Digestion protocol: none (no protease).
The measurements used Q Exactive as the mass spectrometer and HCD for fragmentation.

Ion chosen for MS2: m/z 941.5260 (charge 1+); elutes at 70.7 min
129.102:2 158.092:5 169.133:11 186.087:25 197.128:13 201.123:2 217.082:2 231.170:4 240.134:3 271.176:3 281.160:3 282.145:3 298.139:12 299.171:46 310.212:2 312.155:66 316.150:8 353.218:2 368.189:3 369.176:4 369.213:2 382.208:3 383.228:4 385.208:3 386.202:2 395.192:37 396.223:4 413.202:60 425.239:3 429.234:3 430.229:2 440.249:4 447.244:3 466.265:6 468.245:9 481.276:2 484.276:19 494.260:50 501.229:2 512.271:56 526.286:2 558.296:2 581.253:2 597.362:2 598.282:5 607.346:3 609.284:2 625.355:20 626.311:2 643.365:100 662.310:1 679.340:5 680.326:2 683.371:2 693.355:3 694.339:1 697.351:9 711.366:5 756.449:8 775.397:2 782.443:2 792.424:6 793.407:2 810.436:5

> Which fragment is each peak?
643.365	y6
312.155	int(PVD)
413.202	int(PVDT)
512.271	int(PVDTV)
299.171	b3
186.087	b2
625.355	y6-H2O
298.139	int(VDT-H2O)
756.449	y7
316.150	int(VDT)
792.424	b8-H2O
158.092	a2
810.436	b8
711.366	b7
396.223	b4
231.170	y2
271.176	a3
447.244	y4
693.355	b7-H2O
429.234	y4-H2O
425.239	int(IPVD)
683.371	a7
793.407	b8-NH3
310.212	int(IPV)
782.443	a8
694.339	b7-NH3

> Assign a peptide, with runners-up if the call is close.
  NAIPVDTVL, probability 0.99

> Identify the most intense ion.
Identity of m/z 643.365: y6 - the last 6 residues (PVDTVL), charge 1+.

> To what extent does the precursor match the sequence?
We calculate m/z 941.5302, so the error is -4.5 ppm.

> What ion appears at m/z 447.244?
The peak at m/z 447.244 is y4: the last 4 residues (DTVL), charge 1+.